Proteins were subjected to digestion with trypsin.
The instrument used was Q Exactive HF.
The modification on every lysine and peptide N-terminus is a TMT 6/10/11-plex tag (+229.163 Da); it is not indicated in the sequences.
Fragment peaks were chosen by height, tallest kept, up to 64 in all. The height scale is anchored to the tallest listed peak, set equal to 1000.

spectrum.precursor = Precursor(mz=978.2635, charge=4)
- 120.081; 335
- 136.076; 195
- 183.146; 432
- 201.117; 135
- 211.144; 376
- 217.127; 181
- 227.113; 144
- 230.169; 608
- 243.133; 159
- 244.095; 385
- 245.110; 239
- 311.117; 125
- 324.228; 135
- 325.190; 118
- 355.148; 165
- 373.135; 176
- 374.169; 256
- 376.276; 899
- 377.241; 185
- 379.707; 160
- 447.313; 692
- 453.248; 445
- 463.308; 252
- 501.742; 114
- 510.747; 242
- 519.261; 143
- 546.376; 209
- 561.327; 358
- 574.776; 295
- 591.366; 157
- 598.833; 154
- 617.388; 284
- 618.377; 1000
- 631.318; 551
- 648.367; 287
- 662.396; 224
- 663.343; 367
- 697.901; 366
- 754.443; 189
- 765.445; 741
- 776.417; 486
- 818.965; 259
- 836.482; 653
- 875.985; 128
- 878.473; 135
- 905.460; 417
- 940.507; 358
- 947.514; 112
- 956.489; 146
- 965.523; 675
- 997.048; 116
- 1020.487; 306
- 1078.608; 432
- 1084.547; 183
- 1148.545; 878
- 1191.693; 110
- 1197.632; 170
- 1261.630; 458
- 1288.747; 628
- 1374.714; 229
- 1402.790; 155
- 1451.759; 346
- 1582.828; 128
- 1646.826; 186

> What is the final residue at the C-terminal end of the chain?
K (lysine).

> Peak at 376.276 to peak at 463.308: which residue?
They sit 87.032 apart, and that matches serine (S) (residue mass 87.032).

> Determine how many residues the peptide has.
Its length is 31 residues.

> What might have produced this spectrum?
- SAIRDNNPVVVLENELM(+15.99)YGVPFELSSEAQSK | firm

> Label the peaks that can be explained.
[(376.276, "y1"), (463.308, "y2"), (591.366, "y3"), (878.473, "y6"), (1451.759, "y11"), (598.833, "b9++"), (648.367, "b10++"), (697.901, "b11++"), (754.443, "b12++"), (818.965, "b13++"), (875.985, "b14++"), (940.507, "b15++"), (997.048, "b16++"), (373.135, "ENE internal"), (374.169, "PFE internal"), (120.081, "imm F"), (136.076, "imm Y"), (230.169, "cleaved tag")]

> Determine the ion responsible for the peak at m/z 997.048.
The signal at m/z 997.048 is annotated b16++: the first 16 residues (SAIRDNNPVVVLENEL), charge 2+.